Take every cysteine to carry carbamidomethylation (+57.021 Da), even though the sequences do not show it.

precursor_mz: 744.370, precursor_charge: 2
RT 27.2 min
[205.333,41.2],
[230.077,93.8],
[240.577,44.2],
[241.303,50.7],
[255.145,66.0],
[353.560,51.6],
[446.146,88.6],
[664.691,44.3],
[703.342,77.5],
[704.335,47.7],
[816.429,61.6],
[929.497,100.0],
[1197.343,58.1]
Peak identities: {"703.342": "y6", "816.429": "y7", "929.497": "y8", "230.077": "b2", "446.146": "b4"}
Best hit: NDTDILINNDVNK - 90%
PTMs: none | Share of listed intensity explained: 51% | Backbone bonds with an ion: 5 of 12 | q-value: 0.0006

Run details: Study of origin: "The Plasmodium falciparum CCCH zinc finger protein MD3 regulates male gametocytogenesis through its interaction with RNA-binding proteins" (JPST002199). The sample: organism: Plasmodium falciparum. Digestion was done with trypsin. Which fragmentation method? HCD.